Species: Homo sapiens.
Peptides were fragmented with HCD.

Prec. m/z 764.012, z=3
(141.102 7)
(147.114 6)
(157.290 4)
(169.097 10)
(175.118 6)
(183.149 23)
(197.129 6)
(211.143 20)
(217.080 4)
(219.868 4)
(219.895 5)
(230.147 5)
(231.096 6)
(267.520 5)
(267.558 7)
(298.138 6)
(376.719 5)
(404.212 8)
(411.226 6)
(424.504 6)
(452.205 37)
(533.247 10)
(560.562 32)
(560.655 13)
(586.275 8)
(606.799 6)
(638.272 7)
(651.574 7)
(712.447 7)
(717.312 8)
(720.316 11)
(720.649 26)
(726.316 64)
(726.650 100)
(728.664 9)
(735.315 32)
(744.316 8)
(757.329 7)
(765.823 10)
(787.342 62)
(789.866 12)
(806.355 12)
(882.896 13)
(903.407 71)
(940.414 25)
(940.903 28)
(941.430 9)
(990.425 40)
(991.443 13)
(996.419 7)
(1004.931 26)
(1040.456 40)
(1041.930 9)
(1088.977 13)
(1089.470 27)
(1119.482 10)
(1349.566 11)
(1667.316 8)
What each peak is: 147.114 is y1 +K | 404.212 is y4 +AGE | 533.247 is y5 +E | 735.315 is y7 +SD | 806.355 is y8 +A | 903.407 is y9 +P | 452.205 is y9++ | 990.425 is y10 +S | 1119.482 is y11 +E | 1349.566 is y13 +TE | 789.866 is y15++ +TK | 882.896 is y17++ +GE | 940.414 is y18++ +N(deam) | 1004.931 is y19++ +E | 1040.456 is y20++ +A | 1088.977 is y21++ +P | 726.316 is y21+++ | 211.143 is b2 +LP | 411.226 is b4 +AE | 586.275 is b11++ | 717.312 is y7-H2O | 996.419 is y19-NH3++ | 183.149 is a2 | 141.102 is PA-CO internal | 169.097 is PA internal | 231.096 is ET internal | 298.138 is PAE internal | 726.650 is y21+++ iso1 | 1089.470 is y21++ iso1
Matches:
1. LPAEN(deam)GETKTEESPASDEAGEK, almost certain
Mods: deamidation on N5 | Chemical formula: C93H148N24O43 | Share of listed intensity explained: 67% | Bond coverage: 15 of 21 | From protein: Non-histone chromosomal protein HMG-14 (HMGN1, P05114) | Species: Homo sapiens | Precursor neutral mass: 2289.014 Da